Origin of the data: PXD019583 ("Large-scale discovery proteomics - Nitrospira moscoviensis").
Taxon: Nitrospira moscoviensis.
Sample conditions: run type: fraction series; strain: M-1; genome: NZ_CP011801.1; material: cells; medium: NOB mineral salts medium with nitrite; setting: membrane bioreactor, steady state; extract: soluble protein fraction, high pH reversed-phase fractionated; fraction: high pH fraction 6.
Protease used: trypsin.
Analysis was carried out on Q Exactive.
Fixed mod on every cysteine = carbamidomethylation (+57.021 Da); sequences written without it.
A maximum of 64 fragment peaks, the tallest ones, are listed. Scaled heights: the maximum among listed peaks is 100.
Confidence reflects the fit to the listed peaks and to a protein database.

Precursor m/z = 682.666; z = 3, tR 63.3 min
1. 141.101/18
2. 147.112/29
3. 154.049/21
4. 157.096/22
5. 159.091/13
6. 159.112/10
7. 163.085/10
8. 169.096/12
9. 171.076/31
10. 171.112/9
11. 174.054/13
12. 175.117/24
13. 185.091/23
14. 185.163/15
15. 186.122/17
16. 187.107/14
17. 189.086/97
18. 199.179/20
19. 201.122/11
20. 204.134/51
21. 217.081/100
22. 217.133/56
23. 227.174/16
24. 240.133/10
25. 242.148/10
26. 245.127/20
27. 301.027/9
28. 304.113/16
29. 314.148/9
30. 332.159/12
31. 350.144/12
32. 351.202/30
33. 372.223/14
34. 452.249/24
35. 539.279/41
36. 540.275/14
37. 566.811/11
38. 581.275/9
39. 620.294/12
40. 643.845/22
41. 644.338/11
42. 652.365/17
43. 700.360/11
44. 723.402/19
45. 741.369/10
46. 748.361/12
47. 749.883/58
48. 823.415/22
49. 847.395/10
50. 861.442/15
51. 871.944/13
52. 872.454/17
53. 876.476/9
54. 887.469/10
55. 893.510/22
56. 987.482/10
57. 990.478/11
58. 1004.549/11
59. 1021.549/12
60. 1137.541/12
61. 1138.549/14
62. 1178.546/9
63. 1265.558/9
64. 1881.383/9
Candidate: SESPFPDHQQGLAISTFGK (almost certain, 99%)
Modified residues: none | Formula: C91H136N24O30 | Bonds covered: 13 of 18 | Source protein: Uncharacterized protein (NITMOv2_0503, A0A0K2G7W3) | Protein positions: 273-291 | Observed mass: 2044.976 Da | Residues the ladder does not order: S1-E2, P6-D7, H8-Q10, G11-L12
Matched peaks:
1. 141.101/18 = ?
2. 147.112/29 = y1
3. 154.049/21 = ?
4. 157.096/22 = internal SP-CO
5. 159.091/13 = ?
6. 159.112/10 = ?
7. 163.085/10 = ?
8. 169.096/12 = ?
9. 171.076/31 = ?
10. 171.112/9 = internal GL
11. 174.054/13 = ?
12. 175.117/24 = ?
13. 185.091/23 = internal SP
14. 185.163/15 = ?
15. 186.122/17 = y2-H2O
16. 187.107/14 = y2-NH3
17. 189.086/97 = a2
18. 199.179/20 = ?
19. 201.122/11 = internal IS
20. 204.134/51 = y2
21. 217.081/100 = b2
22. 217.133/56 = internal PF-CO
23. 227.174/16 = ?
24. 240.133/10 = ?
25. 242.148/10 = internal GLA
26. 245.127/20 = internal PF
27. 301.027/9 = ?
28. 304.113/16 = b3
29. 314.148/9 = internal SPF-H2O
30. 332.159/12 = internal SPF
31. 350.144/12 = internal PDH
32. 351.202/30 = y3
33. 372.223/14 = ?
34. 452.249/24 = y4
35. 539.279/41 = y5
36. 540.275/14 = ?
37. 566.811/11 = ?
38. 581.275/9 = ?
39. 620.294/12 = ?
40. 643.845/22 = y12++
41. 644.338/11 = ?
42. 652.365/17 = y6
43. 700.360/11 = ?
44. 723.402/19 = y7
45. 741.369/10 = y14-NH3++
46. 748.361/12 = ?
47. 749.883/58 = y14++
48. 823.415/22 = y15++
49. 847.395/10 = ?
50. 861.442/15 = ?
51. 871.944/13 = y16++
52. 872.454/17 = y16++ isotope
53. 876.476/9 = y9-NH3
54. 887.469/10 = ?
55. 893.510/22 = y9
56. 987.482/10 = ?
57. 990.478/11 = ?
58. 1004.549/11 = ?
59. 1021.549/12 = ?
60. 1137.541/12 = ?
61. 1138.549/14 = ?
62. 1178.546/9 = ?
63. 1265.558/9 = ?
64. 1881.383/9 = ?